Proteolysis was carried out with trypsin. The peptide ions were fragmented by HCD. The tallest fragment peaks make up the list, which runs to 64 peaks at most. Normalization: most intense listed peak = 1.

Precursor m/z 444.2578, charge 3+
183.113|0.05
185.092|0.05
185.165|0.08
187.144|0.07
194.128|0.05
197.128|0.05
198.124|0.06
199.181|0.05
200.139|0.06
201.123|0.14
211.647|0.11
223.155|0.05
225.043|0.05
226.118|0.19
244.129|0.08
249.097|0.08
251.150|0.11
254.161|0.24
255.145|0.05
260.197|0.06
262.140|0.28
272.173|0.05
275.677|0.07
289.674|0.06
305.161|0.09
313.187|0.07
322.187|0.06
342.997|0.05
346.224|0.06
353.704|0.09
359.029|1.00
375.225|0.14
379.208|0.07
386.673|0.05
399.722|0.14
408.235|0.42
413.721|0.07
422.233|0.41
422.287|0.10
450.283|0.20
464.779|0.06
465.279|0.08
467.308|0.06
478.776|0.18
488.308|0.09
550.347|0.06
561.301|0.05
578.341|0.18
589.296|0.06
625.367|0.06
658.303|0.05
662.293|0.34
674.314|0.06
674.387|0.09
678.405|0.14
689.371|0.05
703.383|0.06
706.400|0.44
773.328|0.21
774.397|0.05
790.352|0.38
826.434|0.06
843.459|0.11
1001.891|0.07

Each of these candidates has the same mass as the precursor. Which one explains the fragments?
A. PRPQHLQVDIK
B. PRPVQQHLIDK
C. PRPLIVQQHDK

B
How many b and y ions match? 4 for A, 14 for B and 2 for C.

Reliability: secure, 99%
What each peak is: 262.140 is y2, 375.225 is y3, 488.308 is y4, 625.367 is y5, 313.187 is y5++, 254.161 is b2, 450.283 is b4, 578.341 is b5, 289.674 is b5++, 706.400 is b6, 353.704 is b6++, 843.459 is b7, 422.233 is b7++, 478.776 is b8++, 244.129 is y2-H2O, 689.371 is b6-NH3, 826.434 is b7-NH3, 413.721 is b7-NH3++, 422.287 is a4, 550.347 is a5, 678.405 is a6, 379.208 is internal QHL, 703.383 is internal PVQQHL